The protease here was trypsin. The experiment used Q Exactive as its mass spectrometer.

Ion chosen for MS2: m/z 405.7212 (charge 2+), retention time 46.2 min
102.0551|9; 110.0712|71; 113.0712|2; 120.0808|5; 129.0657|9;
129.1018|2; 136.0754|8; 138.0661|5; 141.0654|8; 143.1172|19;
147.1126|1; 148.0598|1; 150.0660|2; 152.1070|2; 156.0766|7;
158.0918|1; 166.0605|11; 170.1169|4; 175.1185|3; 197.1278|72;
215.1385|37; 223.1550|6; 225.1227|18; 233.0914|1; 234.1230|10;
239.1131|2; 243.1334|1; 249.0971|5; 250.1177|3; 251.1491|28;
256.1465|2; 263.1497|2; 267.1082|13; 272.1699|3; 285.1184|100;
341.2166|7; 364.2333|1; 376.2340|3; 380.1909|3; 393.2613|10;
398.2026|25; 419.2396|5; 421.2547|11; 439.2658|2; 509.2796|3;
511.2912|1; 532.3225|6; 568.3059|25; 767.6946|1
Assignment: ELGLIHE (near certain, 99%)
Theoretical neutral mass: 809.4283 Da
Precursor mass error: -0.6 ppm
Intensity explained: 61%
Bond coverage: 5 of 6
Protein: Uncharacterized protein (HMPREF9195_01999, A0AA87TE66)
Identified fragments: 102.0551 [a(1)], 110.0712 [immonium H], 148.0598 [y(1)], 215.1385 [a(2)], 223.1550 [IH-CO internal], 225.1227 [b(2)-H2O], 243.1334 [b(2)], 251.1491 [IH internal], 256.1465 [y(4)^2+], 267.1082 [y(2)-H2O], 285.1184 [y(2)], 364.2333 [LIH internal], 380.1909 [y(3)-H2O], 398.2026 [y(3)], 421.2547 [GLIH internal], 511.2912 [y(4)], 568.3059 [y(5)]